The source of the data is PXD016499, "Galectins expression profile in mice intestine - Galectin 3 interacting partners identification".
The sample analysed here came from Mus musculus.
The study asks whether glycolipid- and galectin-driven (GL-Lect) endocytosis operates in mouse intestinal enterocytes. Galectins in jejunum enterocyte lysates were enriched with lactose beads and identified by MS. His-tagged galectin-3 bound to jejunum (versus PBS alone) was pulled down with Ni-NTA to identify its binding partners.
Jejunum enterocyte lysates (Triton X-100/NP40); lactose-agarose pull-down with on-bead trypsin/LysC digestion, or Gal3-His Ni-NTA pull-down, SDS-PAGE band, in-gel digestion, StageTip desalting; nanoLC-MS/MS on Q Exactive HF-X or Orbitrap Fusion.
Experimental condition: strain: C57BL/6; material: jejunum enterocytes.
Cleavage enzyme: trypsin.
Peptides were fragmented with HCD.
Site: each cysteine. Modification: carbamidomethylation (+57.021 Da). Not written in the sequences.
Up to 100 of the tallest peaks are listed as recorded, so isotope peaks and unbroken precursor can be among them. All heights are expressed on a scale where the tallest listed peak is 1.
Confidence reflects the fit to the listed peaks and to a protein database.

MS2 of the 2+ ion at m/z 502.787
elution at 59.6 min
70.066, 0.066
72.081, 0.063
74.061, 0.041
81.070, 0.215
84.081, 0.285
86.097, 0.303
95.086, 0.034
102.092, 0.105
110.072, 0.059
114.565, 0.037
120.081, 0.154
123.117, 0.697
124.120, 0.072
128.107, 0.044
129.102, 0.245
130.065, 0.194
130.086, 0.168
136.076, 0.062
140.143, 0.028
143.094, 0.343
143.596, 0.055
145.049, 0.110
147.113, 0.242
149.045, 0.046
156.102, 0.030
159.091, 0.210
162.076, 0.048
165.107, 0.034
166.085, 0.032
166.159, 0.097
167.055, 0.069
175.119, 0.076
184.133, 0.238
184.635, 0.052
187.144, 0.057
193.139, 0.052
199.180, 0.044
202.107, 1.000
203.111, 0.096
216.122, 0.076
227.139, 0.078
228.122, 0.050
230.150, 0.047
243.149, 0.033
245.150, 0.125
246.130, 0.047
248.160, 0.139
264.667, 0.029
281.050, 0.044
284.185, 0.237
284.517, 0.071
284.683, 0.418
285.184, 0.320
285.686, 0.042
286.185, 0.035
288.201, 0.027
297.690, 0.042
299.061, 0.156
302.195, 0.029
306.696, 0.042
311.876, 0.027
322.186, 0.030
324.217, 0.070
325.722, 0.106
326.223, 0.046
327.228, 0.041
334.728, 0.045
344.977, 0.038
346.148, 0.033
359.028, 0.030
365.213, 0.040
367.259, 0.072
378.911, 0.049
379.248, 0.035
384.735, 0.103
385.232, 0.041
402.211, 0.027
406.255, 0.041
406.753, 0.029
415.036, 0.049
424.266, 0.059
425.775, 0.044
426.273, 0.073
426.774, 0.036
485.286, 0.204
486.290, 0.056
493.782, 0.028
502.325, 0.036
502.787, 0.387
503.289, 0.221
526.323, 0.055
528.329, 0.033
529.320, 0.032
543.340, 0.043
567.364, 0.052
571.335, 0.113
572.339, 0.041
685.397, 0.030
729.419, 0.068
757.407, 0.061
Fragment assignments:
| m/z | ion |
|---|---|
| 502.787 | precursor++ |
| 86.097 | imm. L/I |
| 84.081 | imm. K-NH3 |
| 129.102 | y1-H2O |
| 147.113 | y1 |
| 503.289 | precursor++ iso1 |
| 159.091 | imm. W |
| 130.086 | y1-NH3 |
| 120.081 | imm. F |
| 248.160 | y2 |
| 571.335 | b4 |
| 729.419 | a5 |
| 757.407 | b5 |
| 424.266 | b3 |
| 230.150 | y2-H2O |
| 543.340 | a4 |
| 74.061 | imm. T |
| 572.339 | b4 iso1 |
| 406.255 | b3-H2O |
| 493.782 | precursor-H2O++ |
Possible identities: {"[Delta:H(2)C(2)]-RLQFWTK": "30%"}